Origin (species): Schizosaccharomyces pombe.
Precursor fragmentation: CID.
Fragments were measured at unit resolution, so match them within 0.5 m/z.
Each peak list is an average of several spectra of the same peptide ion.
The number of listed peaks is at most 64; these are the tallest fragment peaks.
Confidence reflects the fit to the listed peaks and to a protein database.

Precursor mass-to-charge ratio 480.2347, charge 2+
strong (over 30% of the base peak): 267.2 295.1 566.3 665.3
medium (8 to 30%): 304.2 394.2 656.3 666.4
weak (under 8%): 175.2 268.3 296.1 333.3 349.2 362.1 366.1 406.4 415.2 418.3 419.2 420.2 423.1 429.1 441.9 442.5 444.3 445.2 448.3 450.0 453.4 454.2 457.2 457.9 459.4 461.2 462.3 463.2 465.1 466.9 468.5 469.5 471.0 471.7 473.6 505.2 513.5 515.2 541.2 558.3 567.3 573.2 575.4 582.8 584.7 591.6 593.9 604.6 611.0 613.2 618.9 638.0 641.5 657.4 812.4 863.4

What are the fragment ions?
y2 +ER 304.2, y3 +D 419.2, y4 +F 566.3, y5 +V 665.3, y6 +F 812.4, b2 +FF 295.1, b3 +V 394.2, b4 +F 541.2, b5 +D 656.3, a2 267.2, y3 isotope 420.2, y4 isotope 567.3, b5 isotope 657.4, y5 isotope 666.4

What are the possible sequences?
#1 FFVFDER: very strong

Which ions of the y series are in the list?
y2, y3, y4, y5 and y6.

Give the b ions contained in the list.
b2, b3, b4 and b5.

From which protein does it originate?
Dilute domain-containing protein SPAC25B8.08 (SPAC25B8.08, Q9UTB0), residues 123 to 129.

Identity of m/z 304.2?
m/z 304.2 is identified as y2, representing the last 2 residues (ER), charge 1+.